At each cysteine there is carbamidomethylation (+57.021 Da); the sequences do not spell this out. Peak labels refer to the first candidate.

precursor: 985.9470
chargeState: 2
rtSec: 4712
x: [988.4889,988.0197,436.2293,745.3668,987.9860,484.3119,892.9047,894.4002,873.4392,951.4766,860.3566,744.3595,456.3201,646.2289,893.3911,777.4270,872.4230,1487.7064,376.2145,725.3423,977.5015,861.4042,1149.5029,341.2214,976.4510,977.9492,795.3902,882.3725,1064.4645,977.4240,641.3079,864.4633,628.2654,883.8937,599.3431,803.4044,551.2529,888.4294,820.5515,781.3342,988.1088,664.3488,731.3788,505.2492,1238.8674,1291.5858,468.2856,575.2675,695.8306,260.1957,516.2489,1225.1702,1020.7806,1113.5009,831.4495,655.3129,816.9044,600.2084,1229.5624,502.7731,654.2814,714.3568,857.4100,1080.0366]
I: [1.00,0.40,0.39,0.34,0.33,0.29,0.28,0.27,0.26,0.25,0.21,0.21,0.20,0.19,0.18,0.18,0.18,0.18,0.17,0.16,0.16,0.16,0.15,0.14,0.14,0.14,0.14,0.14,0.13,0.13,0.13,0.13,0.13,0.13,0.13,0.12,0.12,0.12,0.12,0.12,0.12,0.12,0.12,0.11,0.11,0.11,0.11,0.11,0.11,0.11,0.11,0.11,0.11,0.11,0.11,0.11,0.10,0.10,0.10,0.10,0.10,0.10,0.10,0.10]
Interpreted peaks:
436.23  y3
892.90  y15++
951.48  y8
860.36  b7
646.23  b5
777.43  y6
977.42  p-NH3++
864.46  y7
883.89  y15-H2O++
551.25  y4
664.35  y5
Leading candidate: WPSCDTLCSSLIDFNR
Posterior probability: 99%
Elemental formula: C84H127N23O28S2 | Theoretical neutral mass: 1969.8662 Da | Measured neutral mass: 1969.879 Da | Order not shown by the fragments: P2-D5, T6-L7, F14-R16

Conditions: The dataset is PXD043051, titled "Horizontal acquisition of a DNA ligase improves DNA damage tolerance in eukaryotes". The biological material was derived from Adineta vaga. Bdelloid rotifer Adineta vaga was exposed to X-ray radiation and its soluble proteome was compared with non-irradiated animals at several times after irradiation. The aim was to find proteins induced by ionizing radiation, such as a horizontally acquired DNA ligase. Recorded for this sample: material: whole animal soluble protein extract. The proteins were cleaved with trypsin. Instrument: timsTOF Pro.